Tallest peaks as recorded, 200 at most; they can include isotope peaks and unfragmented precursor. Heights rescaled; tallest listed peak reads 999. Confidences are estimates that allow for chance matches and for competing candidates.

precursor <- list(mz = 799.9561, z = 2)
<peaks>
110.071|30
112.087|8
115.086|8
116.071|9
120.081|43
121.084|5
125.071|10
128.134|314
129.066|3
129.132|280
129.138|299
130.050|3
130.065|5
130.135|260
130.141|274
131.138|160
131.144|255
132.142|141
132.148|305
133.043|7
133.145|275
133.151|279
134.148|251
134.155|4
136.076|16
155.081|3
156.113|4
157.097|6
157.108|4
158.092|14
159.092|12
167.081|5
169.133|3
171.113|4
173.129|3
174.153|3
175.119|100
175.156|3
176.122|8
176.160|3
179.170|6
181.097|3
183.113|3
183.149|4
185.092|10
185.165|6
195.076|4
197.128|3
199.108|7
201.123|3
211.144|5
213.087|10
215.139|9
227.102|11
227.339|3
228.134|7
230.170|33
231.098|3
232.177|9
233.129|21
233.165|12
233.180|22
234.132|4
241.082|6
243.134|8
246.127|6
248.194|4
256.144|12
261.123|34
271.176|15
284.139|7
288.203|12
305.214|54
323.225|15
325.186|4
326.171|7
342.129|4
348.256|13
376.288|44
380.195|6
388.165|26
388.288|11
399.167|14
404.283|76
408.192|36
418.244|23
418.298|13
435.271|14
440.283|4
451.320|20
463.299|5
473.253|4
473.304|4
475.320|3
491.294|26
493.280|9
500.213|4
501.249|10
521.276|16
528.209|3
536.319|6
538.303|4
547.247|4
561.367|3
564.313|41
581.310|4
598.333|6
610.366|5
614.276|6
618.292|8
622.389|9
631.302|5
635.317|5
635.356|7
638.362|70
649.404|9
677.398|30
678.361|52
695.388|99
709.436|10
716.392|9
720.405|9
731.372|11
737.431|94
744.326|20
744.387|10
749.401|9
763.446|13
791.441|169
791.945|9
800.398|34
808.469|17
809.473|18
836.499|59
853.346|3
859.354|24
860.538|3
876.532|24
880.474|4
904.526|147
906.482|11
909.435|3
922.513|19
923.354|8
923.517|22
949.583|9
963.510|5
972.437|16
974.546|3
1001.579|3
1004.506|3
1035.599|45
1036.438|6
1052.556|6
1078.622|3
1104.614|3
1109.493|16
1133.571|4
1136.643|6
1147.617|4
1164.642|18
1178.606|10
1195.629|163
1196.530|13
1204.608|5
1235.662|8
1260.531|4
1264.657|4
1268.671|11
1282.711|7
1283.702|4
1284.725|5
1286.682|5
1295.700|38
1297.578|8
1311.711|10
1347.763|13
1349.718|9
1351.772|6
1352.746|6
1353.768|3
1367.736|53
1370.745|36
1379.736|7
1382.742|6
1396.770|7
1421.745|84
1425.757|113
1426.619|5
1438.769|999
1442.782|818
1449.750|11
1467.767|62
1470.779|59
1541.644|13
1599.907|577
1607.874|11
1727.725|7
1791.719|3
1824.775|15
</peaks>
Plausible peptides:
- [+304.2071]-VC[+57.0215]LNLPYFLR: firm, 99%
PTMs: a TMTpro tag on the N-terminus and carbamidomethylation on C2 | Chemical formula: C69[13C]7H120N16[15N]2O17S | Monoisotopic mass: 1597.8975 Da | Intensity explained: 52% | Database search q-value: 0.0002 | Neutral mass: 1597.898 Da | Residues the ladder does not order: none
Assigned peaks: imm R-NH3 = 112.087, imm F = 120.081, imm F isotope = 121.084, reporter = 128.134, reporter = 129.132, reporter = 129.138, reporter = 130.135, reporter = 130.141, reporter = 131.138, reporter = 131.144, reporter = 132.142, reporter = 132.148, imm C(cam) = 133.043, reporter = 133.145, reporter = 133.151, reporter = 134.148, reporter = 134.155, imm Y = 136.076, y1-H2O+ = 157.108, y1-NH3+ = 158.092, y1+ = 175.119, y1+ isotope = 176.122, y2-NH3+ = 271.176, y2+ = 288.203, intact tag = 305.214, internal NLP = 325.186, a1+ = 376.288, internal C[+57.0215]LN = 388.165, b1+ = 404.283, internal PYF = 408.192, y3-NH3+ = 418.244, y3+ = 435.271, internal C[+57.0215]LNL = 501.249, internal LPYF = 521.276, a2+ = 536.319, b2+ = 564.313, y4-NH3+ = 581.310, y4+ = 598.333, a3+ = 649.404, b3+ = 677.398, y5-NH3+ = 678.361, y5+ = 695.388, a4+ = 763.446, b4+ = 791.441, y6+ = 808.469, a5+ = 876.532, b5+ = 904.526, y7+ = 922.513, y7+ isotope = 923.517, b6+ = 1001.579, y8+ = 1035.599, a7+ = 1136.643, b7-NH3+ = 1147.617, b7+ = 1164.642, y9-NH3+ = 1178.606, y9+ = 1195.629, b8+ = 1311.711

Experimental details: Taxonomy: Rattus norvegicus. The sample: material: hippocampus; time: aged (70 weeks old at start); tmt mix: ethanol gavage and water gavage rats; fraction: 23. The proteins were cleaved with trypsin. The spectra were recorded on Q Exactive HF.